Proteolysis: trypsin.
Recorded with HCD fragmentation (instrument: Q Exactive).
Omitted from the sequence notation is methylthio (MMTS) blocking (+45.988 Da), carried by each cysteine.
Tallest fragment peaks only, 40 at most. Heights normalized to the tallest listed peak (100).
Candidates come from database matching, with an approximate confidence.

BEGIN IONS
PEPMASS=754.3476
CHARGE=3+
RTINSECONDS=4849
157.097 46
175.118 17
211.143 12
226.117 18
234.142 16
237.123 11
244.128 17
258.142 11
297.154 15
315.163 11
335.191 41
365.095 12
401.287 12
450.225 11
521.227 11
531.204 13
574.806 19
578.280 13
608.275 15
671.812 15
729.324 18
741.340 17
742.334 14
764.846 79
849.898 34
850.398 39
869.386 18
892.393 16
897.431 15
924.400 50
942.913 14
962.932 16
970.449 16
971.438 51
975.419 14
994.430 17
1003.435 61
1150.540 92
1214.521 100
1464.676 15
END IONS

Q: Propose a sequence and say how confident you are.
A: VGVGTCGIADKPM[Oxidation]TQYQDTSK
ID confidence: confident, 99%
Could also be: -

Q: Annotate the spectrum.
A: b2 at 157.097 | y2 at 234.142 | int(DK) at 244.128 | int(VGT) at 258.142 | int(ADK) at 315.163 | y3 at 335.191 | int(GTCG) at 365.095 | y4 at 450.225 | y5 at 578.280 | y11^2+ at 671.812 | y12^2+ at 729.324 | y6 at 741.340 | y13^2+ at 764.846 | y15^2+ at 849.898 | y15^2+ M+1 at 850.398 | y7 at 869.386 | y16-CH4SO^2+ at 892.393 | y16^2+ at 924.400 | y8 at 970.449 | y18-CH4SO^2+ at 971.438 | y18-H2O^2+ at 994.430 | y18^2+ at 1003.435 | y10 at 1214.521

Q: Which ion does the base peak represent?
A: It is y10 at m/z 1214.521: the last 10 residues (PMTQYQDTSK), charge 1+.

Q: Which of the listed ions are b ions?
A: b2.

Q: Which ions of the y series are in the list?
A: y2, y3, y4, y5, y6, y7, y8, y10, y11, y12, y13, y15, y16 and y18.

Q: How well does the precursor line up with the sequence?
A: Referenced to the computed m/z of 754.3464, the error is +1.6 ppm.